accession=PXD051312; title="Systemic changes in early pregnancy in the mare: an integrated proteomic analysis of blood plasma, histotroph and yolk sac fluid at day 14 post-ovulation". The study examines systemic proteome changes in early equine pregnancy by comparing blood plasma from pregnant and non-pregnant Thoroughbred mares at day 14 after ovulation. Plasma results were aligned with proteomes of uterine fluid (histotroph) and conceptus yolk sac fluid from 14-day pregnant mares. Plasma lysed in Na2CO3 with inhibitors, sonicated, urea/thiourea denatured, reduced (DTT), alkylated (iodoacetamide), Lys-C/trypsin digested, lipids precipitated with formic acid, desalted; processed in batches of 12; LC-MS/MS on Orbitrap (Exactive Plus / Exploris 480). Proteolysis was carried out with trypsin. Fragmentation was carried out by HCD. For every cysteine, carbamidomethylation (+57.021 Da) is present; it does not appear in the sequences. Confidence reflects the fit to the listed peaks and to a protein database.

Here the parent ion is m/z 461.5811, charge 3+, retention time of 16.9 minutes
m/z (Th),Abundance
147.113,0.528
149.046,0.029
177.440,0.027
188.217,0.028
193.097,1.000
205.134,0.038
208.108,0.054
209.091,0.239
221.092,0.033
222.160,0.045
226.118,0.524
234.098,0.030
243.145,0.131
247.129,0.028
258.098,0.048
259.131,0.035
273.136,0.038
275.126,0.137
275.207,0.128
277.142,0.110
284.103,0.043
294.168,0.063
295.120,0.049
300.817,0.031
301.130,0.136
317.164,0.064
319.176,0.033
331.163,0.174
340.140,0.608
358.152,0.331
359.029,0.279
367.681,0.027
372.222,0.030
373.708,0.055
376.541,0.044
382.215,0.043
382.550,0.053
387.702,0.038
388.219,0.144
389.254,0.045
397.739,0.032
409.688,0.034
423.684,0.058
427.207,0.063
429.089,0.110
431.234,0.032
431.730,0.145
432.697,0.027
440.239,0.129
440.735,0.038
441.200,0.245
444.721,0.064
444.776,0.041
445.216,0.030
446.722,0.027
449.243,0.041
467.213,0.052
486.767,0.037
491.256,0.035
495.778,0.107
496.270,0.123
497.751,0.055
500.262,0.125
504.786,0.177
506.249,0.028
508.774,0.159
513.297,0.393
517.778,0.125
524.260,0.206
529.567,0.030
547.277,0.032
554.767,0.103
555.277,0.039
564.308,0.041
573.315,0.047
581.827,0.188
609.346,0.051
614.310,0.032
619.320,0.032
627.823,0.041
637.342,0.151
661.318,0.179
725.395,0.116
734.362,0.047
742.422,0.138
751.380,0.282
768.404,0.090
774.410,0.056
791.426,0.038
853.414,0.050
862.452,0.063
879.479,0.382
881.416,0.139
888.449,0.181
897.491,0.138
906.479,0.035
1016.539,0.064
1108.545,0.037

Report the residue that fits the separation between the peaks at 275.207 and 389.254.
The distance between the peaks is 114.047, which fits the residue mass of asparagine (N), 114.043.

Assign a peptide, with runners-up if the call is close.
GYHHRTEINKK (0.85); else GYHHRTELNKK (0.15)
These differ only by I and L, which have the same mass.

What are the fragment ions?
y1 (147.113); a2 (193.097); b2 (221.092); y2 (275.207); b3-H2O (340.140); b3 (358.152); b6-H2O 2+ (367.681); y3-NH3 (372.222); y9 3+ (388.219); y3 (389.254); b7-NH3 2+ (432.697); b7 2+ (441.200); b8 2+ (497.751); y8-NH3 2+ (504.786); y8 2+ (513.297); int HRTE (524.260); b9 2+ (554.767); y9-NH3 2+ (573.315); y9 2+ (581.827); b6-H2O (734.362); a7 (853.414); b7 (881.416); b9 (1108.545)